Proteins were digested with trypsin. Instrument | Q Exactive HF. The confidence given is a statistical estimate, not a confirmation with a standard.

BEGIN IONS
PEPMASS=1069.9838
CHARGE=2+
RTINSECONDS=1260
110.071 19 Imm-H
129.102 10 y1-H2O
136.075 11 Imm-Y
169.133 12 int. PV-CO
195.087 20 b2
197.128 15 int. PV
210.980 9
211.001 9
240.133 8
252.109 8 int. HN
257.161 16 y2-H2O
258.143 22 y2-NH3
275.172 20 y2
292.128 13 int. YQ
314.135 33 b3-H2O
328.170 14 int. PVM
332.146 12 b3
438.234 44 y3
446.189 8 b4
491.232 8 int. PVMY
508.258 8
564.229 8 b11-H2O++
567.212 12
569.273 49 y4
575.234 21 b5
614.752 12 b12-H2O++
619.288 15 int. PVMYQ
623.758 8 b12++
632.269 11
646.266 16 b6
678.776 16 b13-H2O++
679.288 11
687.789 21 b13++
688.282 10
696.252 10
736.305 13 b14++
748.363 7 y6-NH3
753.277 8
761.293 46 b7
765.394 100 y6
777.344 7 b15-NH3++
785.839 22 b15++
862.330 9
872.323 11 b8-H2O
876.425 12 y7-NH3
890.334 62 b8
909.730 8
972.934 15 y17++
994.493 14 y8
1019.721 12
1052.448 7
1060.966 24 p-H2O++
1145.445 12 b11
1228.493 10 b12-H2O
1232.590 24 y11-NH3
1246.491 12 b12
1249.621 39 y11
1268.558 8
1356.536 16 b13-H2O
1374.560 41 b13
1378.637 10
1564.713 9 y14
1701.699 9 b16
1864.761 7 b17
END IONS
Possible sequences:
1) HGHNEADEPSATQPVMYQK, 0.99
PTMs: none; Mass error: +2.0 ppm; Bonds covered: 14 of 18; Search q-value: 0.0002; Order not shown by the fragments: H1-G2, P9-A11, Q18-K19